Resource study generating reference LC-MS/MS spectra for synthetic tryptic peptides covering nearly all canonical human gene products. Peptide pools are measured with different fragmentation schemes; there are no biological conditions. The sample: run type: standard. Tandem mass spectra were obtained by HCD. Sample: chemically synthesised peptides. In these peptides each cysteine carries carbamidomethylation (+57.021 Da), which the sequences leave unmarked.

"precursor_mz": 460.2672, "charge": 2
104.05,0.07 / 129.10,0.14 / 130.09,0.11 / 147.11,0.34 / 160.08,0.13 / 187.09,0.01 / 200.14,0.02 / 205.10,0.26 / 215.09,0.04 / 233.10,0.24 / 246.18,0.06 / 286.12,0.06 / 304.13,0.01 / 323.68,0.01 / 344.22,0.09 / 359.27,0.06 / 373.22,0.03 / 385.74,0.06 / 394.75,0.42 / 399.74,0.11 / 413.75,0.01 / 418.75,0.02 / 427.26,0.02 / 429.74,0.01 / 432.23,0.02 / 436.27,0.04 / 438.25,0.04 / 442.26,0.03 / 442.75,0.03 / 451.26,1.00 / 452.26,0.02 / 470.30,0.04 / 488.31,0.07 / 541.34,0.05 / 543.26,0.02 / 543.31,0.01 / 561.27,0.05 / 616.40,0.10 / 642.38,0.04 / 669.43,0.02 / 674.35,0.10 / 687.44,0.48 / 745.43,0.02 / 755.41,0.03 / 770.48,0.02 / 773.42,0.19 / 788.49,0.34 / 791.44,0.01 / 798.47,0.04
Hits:
#1 MTAKELVK	0.99
Molecular formula: C40H74N10O12S; Theoretical neutral mass: 918.5208 Da; Explained intensity: 87%
Peak identities:
104.05	imm(M)
129.10	y1-H2O
130.09	y1-NH3
147.11	y1
200.14	int AK
205.10	a2
215.09	b2-H2O
233.10	b2
246.18	y2
286.12	b3-H2O
304.13	b3
344.22	y6 2+
359.27	y3
385.74	y7-H2O 2+
394.75	y7 2+
432.23	b4
451.26	precursor-H2O 2+
470.30	y4-H2O
488.31	y4
543.26	b5-H2O
561.27	b5
616.40	y5
669.43	y6-H2O
674.35	b6
687.44	y6
745.43	a7
755.41	b7-H2O
770.48	y7-H2O
773.42	b7
788.49	y7